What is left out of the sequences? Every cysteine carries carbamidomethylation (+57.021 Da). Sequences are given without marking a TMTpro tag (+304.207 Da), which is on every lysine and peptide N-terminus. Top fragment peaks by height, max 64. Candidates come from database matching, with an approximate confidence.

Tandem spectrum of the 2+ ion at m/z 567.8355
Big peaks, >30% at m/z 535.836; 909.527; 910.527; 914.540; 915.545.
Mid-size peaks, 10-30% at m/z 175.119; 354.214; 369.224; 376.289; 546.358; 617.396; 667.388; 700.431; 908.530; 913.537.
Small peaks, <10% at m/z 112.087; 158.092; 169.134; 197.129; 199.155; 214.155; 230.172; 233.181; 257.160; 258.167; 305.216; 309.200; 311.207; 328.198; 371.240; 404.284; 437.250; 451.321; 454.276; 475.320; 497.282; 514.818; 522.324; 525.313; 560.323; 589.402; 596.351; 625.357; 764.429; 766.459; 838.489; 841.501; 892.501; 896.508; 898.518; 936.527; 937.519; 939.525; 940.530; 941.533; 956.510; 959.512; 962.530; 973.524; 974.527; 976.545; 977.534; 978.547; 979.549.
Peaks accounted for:
175.119 y1+ +R
371.240 y3+ +PV
404.284 b1+ +V
475.320 b2+ +A
546.358 b3+ +A
617.396 b4+ +A
764.429 b5+ +M[Oxidation]
158.092 y1-NH3+
257.160 y2-NH3+
354.214 y3-NH3+
454.276 y4-CH4SO+
525.313 y5-CH4SO+
596.351 y6-CH4SO+
667.388 y7-CH4SO+
700.431 b5-CH4SO+
376.289 a1+
589.402 a4+
535.836 parent-CH4SO++
112.087 Imm-R-NH3
305.216 cleaved tag
Interpretation: VAAAM[Oxidation]PVR
Assignment confidence: confident, 98%
PTMs: oxidation on M5; Chemical formula: C43[13C]7H88N12[15N]2O13S; Backbone bonds with an ion: 6 of 7; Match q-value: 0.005; Protein: SNW domain-containing protein 1 (SNW1, Q13573); Protein positions: 159-166

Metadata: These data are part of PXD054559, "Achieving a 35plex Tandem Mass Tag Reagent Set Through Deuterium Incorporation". In terms of species, the sample is from Homo sapiens. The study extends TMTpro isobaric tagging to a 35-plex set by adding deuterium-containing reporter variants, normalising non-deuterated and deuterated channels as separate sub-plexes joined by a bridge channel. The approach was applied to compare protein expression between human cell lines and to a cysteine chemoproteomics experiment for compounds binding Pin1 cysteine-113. The sample: material: cells. Digestion: trypsin. Fragmented using HCD.